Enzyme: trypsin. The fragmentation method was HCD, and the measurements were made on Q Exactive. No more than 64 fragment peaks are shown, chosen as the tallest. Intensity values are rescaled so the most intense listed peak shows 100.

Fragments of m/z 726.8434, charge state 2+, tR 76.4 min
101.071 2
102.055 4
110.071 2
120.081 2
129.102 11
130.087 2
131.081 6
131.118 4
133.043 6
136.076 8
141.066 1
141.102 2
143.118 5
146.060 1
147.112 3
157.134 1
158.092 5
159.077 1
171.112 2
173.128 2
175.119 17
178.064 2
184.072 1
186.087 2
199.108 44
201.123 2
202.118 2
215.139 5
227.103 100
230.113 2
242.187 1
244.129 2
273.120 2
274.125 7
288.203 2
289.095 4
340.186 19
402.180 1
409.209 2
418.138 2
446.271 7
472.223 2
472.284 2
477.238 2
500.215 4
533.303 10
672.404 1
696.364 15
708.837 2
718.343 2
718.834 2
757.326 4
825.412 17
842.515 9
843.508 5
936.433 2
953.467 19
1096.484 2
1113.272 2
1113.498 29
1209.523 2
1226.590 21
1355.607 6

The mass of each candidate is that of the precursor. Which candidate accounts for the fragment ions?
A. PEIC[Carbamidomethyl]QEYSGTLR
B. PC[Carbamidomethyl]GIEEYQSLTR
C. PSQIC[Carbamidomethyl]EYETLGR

Selected: A, PEIC[Carbamidomethyl]QEYSGTLR.

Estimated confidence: 0.99
Identified fragments:
* 101.071 = immonium Q
* 102.055 = immonium E
* 131.081 = internal-GT-CO
* 133.043 = immonium C(cam)
* 136.076 = immonium Y
* 141.066 = internal-GT-H2O
* 158.092 = y1-NH3
* 159.077 = internal-GT
* 175.119 = y1
* 199.108 = a2
* 215.139 = internal-TL
* 227.103 = b2
* 288.203 = y2
* 289.095 = internal-C[Carbamidomethyl]Q
* 340.186 = b3
* 402.180 = internal-IC[Carbamidomethyl]Q
* 418.138 = internal-C[Carbamidomethyl]QE
* 446.271 = y4
* 472.223 = a4
* 477.238 = y8^2
* 500.215 = b4
* 533.303 = y5
* 696.364 = y6
* 757.326 = b6
* 825.412 = y7
* 936.433 = y8-NH3
* 953.467 = y8
* 1113.498 = y9
* 1226.590 = y10